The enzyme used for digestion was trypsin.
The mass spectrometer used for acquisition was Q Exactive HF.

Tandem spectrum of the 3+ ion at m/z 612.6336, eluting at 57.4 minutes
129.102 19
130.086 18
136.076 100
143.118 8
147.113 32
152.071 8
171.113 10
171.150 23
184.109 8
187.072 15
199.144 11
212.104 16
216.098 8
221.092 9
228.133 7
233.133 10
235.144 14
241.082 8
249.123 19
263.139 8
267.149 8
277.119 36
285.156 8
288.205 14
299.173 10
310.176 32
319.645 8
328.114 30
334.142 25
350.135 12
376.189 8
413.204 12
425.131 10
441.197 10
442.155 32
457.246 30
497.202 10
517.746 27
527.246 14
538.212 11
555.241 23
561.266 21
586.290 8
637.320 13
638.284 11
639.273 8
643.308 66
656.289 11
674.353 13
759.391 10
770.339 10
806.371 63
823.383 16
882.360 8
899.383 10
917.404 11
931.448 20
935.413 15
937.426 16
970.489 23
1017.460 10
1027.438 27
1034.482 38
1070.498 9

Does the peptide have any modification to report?
Yes, namely oxidation on M13.

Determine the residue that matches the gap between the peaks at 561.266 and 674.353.
For a gap of 113.087, the match is leucine or isoleucine (L/I), with residue mass 113.084.

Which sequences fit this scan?
FEVQGLQPNGEEM[Oxidation]TLK
Estimated confidence: 0.99

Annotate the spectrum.
147.113 -> y1 | 637.320 -> y5 | 823.383 -> y7 | 937.426 -> y8 | 1034.482 -> y9 | 517.746 -> y9²⁺ | 277.119 -> b2 | 376.189 -> b3 | 561.266 -> b5 | 674.353 -> b6 | 129.102 -> y1-H2O | 130.086 -> y1-NH3 | 759.391 -> y7-CH4SO | 806.371 -> y7-NH3 | 970.489 -> y9-CH4SO | 1017.460 -> y9-NH3 | 249.123 -> a2 | 285.156 -> int VQG | 299.173 -> int QGL

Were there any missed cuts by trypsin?
No missed cleavages.

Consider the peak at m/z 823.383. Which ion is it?
m/z 823.383 is assigned as y7, that is, the last 7 residues (GEEMTLK), charge 1+.